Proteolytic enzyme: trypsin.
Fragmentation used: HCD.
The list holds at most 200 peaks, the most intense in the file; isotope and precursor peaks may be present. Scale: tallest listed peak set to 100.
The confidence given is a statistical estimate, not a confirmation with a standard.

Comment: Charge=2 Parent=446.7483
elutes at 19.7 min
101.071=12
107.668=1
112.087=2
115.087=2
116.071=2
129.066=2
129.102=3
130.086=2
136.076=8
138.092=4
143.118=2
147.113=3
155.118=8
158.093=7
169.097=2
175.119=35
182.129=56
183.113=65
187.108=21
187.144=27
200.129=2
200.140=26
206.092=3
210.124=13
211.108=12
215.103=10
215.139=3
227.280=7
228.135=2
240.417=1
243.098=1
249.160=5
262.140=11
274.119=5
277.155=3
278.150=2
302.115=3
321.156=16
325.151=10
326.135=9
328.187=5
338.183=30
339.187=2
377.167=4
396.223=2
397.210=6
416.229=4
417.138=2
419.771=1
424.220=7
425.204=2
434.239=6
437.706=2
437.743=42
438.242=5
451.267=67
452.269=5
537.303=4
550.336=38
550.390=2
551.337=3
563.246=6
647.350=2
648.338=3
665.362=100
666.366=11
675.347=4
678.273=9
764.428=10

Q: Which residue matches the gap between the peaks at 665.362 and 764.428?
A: Delta = 99.066; match: valine (V) (residue mass 99.068).

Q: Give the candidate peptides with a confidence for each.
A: QVDVLYR
Conf.: 99%

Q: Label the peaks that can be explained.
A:
175.12: y1
338.18: y2
451.27: y3
550.34: y4
665.36: y5
764.43: y6
228.14: b2
158.09: y1-NH3
321.16: y2-NH3
434.24: y3-NH3
647.35: y5-H2O
648.34: y5-NH3
210.12: b2-H2O
211.11: b2-NH3
325.15: b3-H2O
326.14: b3-NH3
424.22: b4-H2O
425.20: b4-NH3
537.30: b5-H2O
101.07: a1
200.14: a2
437.74: p-H2O++
187.11: internal-VD-CO
215.10: internal-VD
249.16: internal-LY-CO
277.16: internal-LY
328.19: internal-DVL
112.09: R-NH3 immonium
136.08: Y immonium
339.19: y2 13C
438.24: p-H2O++ 13C
452.27: y3 13C
551.34: y4 13C
666.37: y5 13C

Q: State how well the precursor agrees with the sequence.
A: Using the theoretical m/z of 446.7480, one obtains an error of +0.7 ppm.

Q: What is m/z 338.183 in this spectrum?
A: m/z 338.183 corresponds to y2, i.e. the last 2 residues (YR), charge 1+.

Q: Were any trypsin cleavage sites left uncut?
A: Missed cleavages: none.